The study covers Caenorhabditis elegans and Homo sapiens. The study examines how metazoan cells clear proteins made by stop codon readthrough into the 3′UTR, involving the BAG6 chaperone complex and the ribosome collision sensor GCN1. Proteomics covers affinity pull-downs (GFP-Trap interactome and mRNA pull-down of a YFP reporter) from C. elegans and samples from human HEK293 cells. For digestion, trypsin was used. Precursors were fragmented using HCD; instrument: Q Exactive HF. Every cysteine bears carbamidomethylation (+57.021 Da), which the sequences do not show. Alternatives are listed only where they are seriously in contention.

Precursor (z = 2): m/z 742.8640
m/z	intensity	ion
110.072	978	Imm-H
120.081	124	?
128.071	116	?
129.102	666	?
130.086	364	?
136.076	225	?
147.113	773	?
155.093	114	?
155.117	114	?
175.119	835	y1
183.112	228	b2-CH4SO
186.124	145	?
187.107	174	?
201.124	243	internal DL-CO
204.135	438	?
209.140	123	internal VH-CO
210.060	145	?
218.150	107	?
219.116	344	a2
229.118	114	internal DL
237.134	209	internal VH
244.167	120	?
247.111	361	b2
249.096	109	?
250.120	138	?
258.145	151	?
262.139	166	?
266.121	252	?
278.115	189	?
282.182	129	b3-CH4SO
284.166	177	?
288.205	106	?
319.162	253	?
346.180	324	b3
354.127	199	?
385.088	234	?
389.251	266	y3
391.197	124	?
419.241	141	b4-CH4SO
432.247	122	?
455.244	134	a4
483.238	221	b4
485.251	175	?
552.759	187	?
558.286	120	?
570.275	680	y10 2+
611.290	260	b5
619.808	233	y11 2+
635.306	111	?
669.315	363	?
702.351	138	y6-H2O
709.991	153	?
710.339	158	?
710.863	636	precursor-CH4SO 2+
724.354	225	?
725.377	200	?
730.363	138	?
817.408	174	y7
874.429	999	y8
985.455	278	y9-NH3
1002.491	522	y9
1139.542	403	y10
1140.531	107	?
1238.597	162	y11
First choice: M[Oxidation]VVHQGPSEDLTR
Certainty: 0.99
PTMs: oxidation on M1; Precursor mass error: +3.0 ppm; Explained intensity: 54%; Bond coverage: 7 of 12; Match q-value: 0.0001; From protein: FERM domain-containing protein (tln-1, G5EGK1); Position in protein: 844-856; Taxon: Caenorhabditis elegans; Measured neutral mass: 1483.713 Da; Residues the ladder does not order: M1-V2, P7-D10, L11-T12